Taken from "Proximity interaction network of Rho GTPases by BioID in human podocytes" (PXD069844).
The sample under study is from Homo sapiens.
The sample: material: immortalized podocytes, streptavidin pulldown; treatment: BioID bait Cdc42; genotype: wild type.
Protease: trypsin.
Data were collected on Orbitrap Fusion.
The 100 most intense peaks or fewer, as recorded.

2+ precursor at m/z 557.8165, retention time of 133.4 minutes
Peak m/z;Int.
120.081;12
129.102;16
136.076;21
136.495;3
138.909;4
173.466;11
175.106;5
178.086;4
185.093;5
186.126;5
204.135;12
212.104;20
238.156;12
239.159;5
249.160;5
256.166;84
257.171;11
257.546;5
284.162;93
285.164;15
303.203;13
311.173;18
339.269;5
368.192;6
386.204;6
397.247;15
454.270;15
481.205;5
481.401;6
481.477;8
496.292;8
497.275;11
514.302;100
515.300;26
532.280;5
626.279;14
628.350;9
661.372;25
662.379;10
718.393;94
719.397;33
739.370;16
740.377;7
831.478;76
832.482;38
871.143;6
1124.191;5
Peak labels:
mz,ion
204.135,y2 +GK
303.203,y3 +V
514.302,y5 +PN
661.372,y6 +F
718.393,y7 +G
831.478,y8 +I
185.093,b2 +(fo)-VG
284.162,b3 +V
397.247,b4 +I
454.270,b5 +G
129.102,y1-H2O
186.126,y2-H2O
497.275,y5-NH3
256.166,a3
212.104,PN internal
311.173,PNV internal
368.192,PNVG internal
120.081,F immonium
257.171,a3 isotope
285.164,b3 isotope
515.300,y5 isotope
662.379,y6 isotope
719.397,y7 isotope
832.482,y8 isotope
Hits:
- (fo)-VGVIGFPNVGK 90%
Modifications: formylation on the N-terminus
Monoisotopic mass: 1113.6182 Da
Precursor mass error: +0.2 ppm
Share of listed intensity explained: 81%
Organism: Homo sapiens
Observed mass: 1113.618 Da
Residues whose order the peaks leave open: V1-G2, P7-N8, G10-K11